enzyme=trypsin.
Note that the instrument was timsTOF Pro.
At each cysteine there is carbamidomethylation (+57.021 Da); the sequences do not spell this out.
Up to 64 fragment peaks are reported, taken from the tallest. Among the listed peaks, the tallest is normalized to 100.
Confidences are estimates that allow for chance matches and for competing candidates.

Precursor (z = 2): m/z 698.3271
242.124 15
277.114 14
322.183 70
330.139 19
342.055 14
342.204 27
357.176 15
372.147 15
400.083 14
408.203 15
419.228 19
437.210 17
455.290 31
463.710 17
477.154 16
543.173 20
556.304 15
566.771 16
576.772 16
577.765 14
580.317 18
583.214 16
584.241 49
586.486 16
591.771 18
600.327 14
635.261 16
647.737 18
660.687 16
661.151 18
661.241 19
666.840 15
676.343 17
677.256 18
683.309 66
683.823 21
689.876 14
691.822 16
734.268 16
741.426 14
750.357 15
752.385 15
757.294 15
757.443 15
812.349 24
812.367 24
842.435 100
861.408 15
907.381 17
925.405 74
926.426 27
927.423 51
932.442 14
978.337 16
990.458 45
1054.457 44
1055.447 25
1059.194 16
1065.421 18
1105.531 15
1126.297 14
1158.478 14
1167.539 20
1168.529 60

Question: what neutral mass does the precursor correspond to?
1394.640 Da. Working: subtract the proton mass 1.00728 from the m/z, then multiply by 2.

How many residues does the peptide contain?
Its length is 11 residues.

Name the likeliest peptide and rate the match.
DIIENQVM(ox)DFR (99%)

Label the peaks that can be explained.
mz,ion
322.18,y(2)
342.20,b(3)
372.15,ENQ internal
437.21,y(3)
584.24,y(4)
683.31,y(5)
861.41,y(7)-CH4SO
907.38,y(7)-H2O
925.41,y(7)
990.46,y(8)-CH4SO
1054.46,y(8)
1167.54,y(9)

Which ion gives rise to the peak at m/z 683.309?
Identity of m/z 683.309: y(5) - the last 5 residues (VMDFR), charge 1+.